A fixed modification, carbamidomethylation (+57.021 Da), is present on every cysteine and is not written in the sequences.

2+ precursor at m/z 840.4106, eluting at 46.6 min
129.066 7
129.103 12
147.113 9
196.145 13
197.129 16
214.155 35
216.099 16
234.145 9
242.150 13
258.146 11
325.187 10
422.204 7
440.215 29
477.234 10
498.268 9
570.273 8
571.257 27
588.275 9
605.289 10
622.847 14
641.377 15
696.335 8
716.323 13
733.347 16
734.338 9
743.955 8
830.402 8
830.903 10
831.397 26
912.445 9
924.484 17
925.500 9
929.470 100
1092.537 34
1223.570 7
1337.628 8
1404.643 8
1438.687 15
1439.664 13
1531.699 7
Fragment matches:
147.113 y1
234.145 y2
477.234 y4
605.289 y5
733.347 y6
929.470 y8
1092.537 y9
1223.570 y10
1337.628 y11
1438.687 y12
242.150 b2
588.275 b5
129.103 y1-H2O
716.323 y6-NH3
912.445 y8-NH3
325.187 b3-H2O
440.215 b4-NH3
570.273 b5-H2O
571.257 b5-NH3
830.402 b7-H2O
214.155 a2
831.397 precursor-H2O(2+)
197.129 PV internal
216.099 TN internal
696.335 PVQQNE internal
ID: QITNMYPVQQNESK
ID confidence: confident
Other candidates: n/a
Modified residues: none | Calculated mass: 1678.7985 Da | Error: +4.9 ppm | Intensity explained: 74% | Bond coverage: 10 of 13 | Protein: Shugoshin 2 (SGO2, Q562F6) | Protein positions: 694-707 | Precursor neutral mass: 1678.807 Da | Order not fixed by the main ion series: Q1-I2, P7-V8, N11-E12

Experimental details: Sample: Homo sapiens. Peptides were generated by digestion with trypsin. The data were collected using HCD fragmentation.